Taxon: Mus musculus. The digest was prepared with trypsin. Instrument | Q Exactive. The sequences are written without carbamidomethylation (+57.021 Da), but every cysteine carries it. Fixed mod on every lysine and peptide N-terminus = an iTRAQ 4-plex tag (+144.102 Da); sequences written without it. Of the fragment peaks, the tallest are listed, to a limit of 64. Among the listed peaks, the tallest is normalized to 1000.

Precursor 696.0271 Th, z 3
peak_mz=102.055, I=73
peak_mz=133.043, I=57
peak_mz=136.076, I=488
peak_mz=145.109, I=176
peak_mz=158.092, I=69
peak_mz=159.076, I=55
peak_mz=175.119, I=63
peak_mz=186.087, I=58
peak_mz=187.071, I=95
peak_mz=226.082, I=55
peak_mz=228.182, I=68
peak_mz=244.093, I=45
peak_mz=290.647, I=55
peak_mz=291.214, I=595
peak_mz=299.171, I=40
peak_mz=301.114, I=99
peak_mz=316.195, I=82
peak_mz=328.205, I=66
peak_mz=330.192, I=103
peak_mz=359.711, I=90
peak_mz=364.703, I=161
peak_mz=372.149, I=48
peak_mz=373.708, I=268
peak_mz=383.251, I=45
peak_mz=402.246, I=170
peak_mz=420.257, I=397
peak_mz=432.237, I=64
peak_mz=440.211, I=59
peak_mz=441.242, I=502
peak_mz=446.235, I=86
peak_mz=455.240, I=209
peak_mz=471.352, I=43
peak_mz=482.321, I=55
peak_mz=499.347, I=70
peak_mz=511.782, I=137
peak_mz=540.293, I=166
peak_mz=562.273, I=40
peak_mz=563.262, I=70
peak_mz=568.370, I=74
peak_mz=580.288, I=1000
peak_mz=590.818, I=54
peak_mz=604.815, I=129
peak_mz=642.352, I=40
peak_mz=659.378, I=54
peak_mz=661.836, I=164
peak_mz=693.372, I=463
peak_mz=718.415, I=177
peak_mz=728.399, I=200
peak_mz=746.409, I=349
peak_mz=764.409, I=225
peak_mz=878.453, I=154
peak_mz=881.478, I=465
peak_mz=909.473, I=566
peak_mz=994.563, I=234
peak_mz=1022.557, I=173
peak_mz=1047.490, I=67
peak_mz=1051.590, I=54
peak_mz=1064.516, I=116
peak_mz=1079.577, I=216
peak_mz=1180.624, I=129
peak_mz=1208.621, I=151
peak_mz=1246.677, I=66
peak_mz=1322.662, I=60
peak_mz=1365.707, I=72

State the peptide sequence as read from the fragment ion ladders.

With m/z 696.0271 and charge 3+, the precursor has a neutral mass of 2085.059 Da.

y-ion ladder, read starting at the C-terminus, from H2O plus a proton (19.018):
y1 291.214: +272.196 = K(+144.10)
y2 420.257: +129.043 = E
y3 580.288: +160.031 = C(+57.02)
y4 693.372: +113.084 = L/I
y5 764.409: +71.037 = A
y6 878.453: +114.044 = N
y? 1064.516: +186.063 = possibly W, or A + D, or E + G
Step from the last y ion to MH+: 1021.55 = an unread stretch

b ions: N-terminus first, starting mass one proton (1.007):
b? 499.347: +498.340 = an unread stretch
b? 659.378: +160.031 = C(+57.02)
b? 746.409: +87.031 = S
b? 909.473: +163.064 = Y
b? 1022.557: +113.084 = L/I
b? 1079.577: +57.020 = G
b? 1208.621: +129.044 = E
b? 1322.662: +114.041 = N

From these steps alone: [gap 498.340]CSYLGENALCEK. L stands for leucine or isoleucine, which have the same mass.

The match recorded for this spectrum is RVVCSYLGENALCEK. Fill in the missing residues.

(itraq4)-RVV weighs 498.340, for the gap of 498.340.
Calculated mass 2085.059 Da; observed 2085.059 Da.

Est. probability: 0.99
Fragment annotation: 580.288 (y3); 291.214 (y1); 909.473 (b6); 136.076 (Y immonium); 881.478 (a6); 693.372 (y4); 420.257 (y2); 746.409 (b5); 373.708 (b5^2); 994.563 (a7); 764.409 (y5); 1079.577 (b8); 455.240 (b6^2); 728.399 (b5-18); 718.415 (a5); 145.109 (intact tag); 1022.557 (b7); 402.246 (y2-18); 540.293 (b8^2); 661.836 (b10^2); 364.703 (b5-18^2); 878.453 (y6); 1208.621 (b9); 511.782 (b7^2); 604.815 (b9^2); 1180.624 (a9); 1064.516 (y8); 330.192 (b4^2); 301.114 (internal GEN); 187.071 (internal GE); 446.235 (b6-18^2); 102.055 (E immonium); 499.347 (b3); 563.262 (y3-17); 158.092 (internal NA-28); 1047.490 (y8-17); 1322.662 (b10); 186.087 (internal NA); 133.043 (C(cam) immonium); 290.647 (y3^2); 482.321 (b3-17); 159.076 (internal GE-28); 226.082 (internal EN-18); 1051.590 (a8); 659.378 (b4); 372.149 (internal GENA); 244.093 (internal EN); 383.251 (b2-17); 471.352 (a3); 299.171 (internal NAL); 562.273 (y3-18); 642.352 (b4-17)